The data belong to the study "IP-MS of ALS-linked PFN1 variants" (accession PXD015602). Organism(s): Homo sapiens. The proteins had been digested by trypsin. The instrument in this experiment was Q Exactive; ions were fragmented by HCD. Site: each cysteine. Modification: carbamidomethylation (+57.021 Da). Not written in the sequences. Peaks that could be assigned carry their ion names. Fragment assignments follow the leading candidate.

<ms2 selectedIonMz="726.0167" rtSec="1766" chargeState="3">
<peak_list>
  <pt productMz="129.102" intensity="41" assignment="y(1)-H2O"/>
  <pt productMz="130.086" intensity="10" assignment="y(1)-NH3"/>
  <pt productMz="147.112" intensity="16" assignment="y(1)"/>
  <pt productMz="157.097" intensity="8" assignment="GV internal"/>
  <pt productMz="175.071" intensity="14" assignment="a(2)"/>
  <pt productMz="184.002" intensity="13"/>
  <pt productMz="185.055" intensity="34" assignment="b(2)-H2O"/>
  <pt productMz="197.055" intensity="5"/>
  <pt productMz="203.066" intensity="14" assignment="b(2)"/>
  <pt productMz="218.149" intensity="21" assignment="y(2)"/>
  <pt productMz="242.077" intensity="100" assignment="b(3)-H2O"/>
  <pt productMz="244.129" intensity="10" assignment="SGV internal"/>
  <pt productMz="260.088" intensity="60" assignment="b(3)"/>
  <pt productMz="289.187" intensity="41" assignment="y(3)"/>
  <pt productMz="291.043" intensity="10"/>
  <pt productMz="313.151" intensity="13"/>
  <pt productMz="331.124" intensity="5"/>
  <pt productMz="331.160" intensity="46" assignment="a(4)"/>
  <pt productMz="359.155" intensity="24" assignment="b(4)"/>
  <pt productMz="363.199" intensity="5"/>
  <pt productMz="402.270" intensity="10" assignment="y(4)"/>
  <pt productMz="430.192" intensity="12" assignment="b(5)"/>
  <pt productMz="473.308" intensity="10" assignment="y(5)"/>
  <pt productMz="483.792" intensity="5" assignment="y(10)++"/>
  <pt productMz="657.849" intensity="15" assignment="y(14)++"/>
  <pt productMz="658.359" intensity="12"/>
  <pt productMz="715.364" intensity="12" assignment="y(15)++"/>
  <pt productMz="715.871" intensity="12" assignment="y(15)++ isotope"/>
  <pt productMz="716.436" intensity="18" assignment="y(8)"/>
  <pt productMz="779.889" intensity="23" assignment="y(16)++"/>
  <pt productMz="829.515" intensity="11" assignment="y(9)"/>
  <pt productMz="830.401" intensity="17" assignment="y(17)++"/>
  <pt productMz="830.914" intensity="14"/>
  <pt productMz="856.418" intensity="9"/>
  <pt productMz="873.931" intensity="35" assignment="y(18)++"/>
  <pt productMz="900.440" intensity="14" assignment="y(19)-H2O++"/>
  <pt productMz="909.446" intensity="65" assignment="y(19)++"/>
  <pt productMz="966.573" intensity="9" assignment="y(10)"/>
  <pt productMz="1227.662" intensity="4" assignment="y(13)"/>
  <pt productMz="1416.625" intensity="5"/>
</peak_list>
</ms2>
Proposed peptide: DSGVASTEDSSSSHITAAAIAAK (prob. 99%)
Mass error: -0.4 ppm; Intensity explained: 89%; Protein: Gephyrin (GPHN, Q9NQX3); Location: 221-243; Observed mass: 2175.028 Da